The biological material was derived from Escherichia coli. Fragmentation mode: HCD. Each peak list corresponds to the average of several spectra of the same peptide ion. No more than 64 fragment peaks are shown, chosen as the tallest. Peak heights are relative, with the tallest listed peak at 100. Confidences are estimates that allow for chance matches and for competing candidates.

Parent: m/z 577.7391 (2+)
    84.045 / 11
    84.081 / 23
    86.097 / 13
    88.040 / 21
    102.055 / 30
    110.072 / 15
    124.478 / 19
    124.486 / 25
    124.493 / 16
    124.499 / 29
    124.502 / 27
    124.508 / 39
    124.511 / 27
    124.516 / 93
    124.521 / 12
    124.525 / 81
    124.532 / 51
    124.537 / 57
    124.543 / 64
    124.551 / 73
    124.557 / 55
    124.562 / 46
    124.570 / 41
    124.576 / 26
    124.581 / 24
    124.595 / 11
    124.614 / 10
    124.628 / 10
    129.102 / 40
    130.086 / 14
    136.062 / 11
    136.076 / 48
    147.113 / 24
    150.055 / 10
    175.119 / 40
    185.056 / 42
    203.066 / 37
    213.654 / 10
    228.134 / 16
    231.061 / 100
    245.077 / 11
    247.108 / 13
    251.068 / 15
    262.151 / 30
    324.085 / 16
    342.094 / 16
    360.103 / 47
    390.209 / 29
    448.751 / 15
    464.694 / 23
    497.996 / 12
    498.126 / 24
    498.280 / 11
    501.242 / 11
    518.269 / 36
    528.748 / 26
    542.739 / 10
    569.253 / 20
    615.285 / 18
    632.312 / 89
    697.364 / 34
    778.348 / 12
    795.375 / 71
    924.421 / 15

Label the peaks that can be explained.
175.12  y1
262.15  y2
390.21  y3
518.27  y4
632.31  y5
795.38  y6
924.42  y7
231.06  b2
360.10  b3
501.24  y4-17
615.29  y5-17
778.35  y6-17
342.09  b3-18
88.04  a1
203.07  a2
84.05  imm(E-18)
102.06  imm(E)
136.08  imm(Y)

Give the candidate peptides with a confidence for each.
DDEYNQQSR
Reliability: 99%

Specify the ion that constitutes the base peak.
The peak at m/z 231.061 belongs to b2, i.e. the first 2 residues (DD), charge 1+.

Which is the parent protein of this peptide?
DNA recombination protein RmuC (rmuC, P0AG71), residues 467 to 475.

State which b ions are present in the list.
b2 and b3.